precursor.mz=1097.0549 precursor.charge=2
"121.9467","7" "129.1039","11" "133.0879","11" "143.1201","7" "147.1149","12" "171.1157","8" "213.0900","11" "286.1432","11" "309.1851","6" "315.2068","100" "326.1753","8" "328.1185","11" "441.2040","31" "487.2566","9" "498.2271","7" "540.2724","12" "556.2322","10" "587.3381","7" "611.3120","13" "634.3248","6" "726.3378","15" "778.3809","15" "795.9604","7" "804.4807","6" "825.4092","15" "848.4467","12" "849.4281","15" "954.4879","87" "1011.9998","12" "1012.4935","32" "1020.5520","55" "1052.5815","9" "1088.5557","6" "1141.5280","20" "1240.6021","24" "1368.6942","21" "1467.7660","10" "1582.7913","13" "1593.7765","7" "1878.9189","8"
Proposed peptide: AVDPDIDVKVEYAGSFGDPAK
Est. probability: 0.99
Could also be: none in contention
Formula: C98H149N23O34; Theoretical neutral mass: 2192.0637 Da; Mass error: +14.4 ppm; Intensity explained: 83%; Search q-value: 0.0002; Residues whose order the peaks leave open: A1-V2, P4-D5, G14-S15, G17-D18, P19-A20
What each peak is:
mz,ion
315.2068,y3
954.4879,y18++
1012.4935,y10
441.2040,internal-DPDI
1240.6021,y12
1368.6942,y13
1141.5280,y11
825.4092,b8
726.3378,b7
849.4281,y9
778.3809,y8
611.3120,b6
1582.7913,y15
1011.9998,y19++
540.2724,internal-PDIDV
147.1149,y1
848.4467,y16++
129.1039,y1-H2O
286.1432,b3
213.0900,internal-DP
328.1185,internal-DPD
1467.7660,y14
1052.5815,b10
487.2566,y5
1878.9189,b18
326.1753,internal-PDI
171.1157,b2
498.2271,b5
143.1201,a2
1088.5557,precursor-NH3++
634.3248,y6

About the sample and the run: Recorded for this sample: material: bacterial cells; medium: meat simulation medium; time: exponential growth phase. Protease for the digest: trypsin. The spectra come from Q Exactive HF-X, and fragmentation was by HCD.